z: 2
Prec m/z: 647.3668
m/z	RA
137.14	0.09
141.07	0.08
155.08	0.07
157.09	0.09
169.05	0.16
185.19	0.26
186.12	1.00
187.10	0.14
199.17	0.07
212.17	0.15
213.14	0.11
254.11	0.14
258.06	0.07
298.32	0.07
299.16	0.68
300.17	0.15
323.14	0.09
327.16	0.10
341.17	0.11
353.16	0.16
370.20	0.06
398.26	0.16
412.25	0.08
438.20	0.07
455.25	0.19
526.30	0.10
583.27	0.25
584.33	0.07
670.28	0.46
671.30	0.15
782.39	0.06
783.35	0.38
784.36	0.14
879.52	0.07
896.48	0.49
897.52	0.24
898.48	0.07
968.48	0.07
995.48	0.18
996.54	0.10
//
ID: ANLVLLSGANEGK(+8) (prob. 0.99)
PTMs: a heavy SILAC label on K13 | Elemental formula: C49[13C]6H96N14[15N]2O19 | Error: +0.8 ppm | Intensity explained: 76% | Cleavages seen: 11 of 12 | Protein match: Nardilysin (NRDC, O43847) | Protein's organism: Homo sapiens | Measured neutral mass: 1292.719 Da | Order not shown by the fragments: A1-N2
Annotation:
137.14	y1-H2O
155.08	y1
169.05	b2-NH3
186.12	b2
212.17	y2
299.16	b3
323.14	y3-H2O
341.17	y3
370.20	a4
398.26	b4
438.20	y4-NH3
455.25	y4
526.30	y5
583.27	y6
584.33	y6 isotope
670.28	y7
671.30	y7 isotope
783.35	y8
784.36	y8 isotope
879.52	y9-NH3
896.48	y9
897.52	y9 isotope
995.48	y10
996.54	y10 isotope

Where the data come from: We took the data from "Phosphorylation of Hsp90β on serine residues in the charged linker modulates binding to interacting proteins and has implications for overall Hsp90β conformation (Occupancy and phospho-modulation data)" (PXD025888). Sampled organism(s): Homo sapiens. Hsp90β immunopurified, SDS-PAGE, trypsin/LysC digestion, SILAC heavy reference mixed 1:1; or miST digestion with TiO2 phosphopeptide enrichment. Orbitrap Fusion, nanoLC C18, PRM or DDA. The instrument used was Orbitrap Fusion. Fragment tolerance: 0.5 m/z.